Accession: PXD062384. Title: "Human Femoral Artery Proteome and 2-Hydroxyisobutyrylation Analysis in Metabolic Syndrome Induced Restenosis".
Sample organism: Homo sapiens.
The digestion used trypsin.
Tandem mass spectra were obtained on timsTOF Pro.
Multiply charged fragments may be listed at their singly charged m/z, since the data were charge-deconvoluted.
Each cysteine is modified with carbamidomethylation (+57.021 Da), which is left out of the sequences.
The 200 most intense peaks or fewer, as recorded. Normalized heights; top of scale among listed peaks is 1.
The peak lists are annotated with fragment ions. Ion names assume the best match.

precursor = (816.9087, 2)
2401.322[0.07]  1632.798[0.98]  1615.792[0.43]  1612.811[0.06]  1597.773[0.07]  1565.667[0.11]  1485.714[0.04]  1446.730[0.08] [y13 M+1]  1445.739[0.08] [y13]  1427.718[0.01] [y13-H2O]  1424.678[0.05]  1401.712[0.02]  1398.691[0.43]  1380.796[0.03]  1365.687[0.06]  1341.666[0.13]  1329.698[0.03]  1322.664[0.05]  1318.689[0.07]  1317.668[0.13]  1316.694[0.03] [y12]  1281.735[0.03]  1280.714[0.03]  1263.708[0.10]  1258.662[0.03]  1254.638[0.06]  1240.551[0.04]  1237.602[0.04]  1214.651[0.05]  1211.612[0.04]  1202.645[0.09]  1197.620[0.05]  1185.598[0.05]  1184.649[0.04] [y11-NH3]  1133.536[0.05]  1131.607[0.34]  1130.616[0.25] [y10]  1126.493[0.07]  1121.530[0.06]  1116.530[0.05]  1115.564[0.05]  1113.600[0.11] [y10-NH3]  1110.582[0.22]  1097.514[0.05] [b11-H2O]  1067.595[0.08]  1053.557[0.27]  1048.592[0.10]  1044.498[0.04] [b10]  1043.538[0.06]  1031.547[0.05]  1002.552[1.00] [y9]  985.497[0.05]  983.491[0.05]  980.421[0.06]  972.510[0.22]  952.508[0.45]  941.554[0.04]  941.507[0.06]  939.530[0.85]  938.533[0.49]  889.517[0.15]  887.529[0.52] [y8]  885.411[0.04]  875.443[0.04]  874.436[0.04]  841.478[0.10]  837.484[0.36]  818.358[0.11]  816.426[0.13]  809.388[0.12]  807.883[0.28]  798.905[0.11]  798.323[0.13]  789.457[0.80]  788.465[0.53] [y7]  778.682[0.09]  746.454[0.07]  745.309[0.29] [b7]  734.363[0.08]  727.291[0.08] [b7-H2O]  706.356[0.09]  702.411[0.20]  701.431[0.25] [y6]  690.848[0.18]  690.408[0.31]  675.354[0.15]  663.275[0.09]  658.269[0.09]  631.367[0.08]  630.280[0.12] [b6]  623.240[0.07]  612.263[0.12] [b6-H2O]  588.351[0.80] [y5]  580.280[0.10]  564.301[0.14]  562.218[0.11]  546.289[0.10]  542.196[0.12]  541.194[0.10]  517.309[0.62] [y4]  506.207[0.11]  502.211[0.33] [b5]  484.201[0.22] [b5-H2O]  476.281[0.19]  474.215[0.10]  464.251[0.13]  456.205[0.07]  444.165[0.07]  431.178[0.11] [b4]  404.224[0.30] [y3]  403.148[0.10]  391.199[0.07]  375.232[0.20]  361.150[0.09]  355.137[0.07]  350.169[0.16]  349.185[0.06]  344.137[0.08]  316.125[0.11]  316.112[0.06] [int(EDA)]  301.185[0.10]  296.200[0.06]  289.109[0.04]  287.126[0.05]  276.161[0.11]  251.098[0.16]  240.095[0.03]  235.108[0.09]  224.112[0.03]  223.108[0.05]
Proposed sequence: SVEDAQDVSLALTQR via the M+1 peak [0.85]
Molecular formula: C67H114N20O27
Monoisotopic mass: 1630.8162 Da
Share of listed intensity explained: 30%
Bonds covered: 11 of 14
Protein match: Collagen alpha-3(VI) chain (COL6A3, P12111)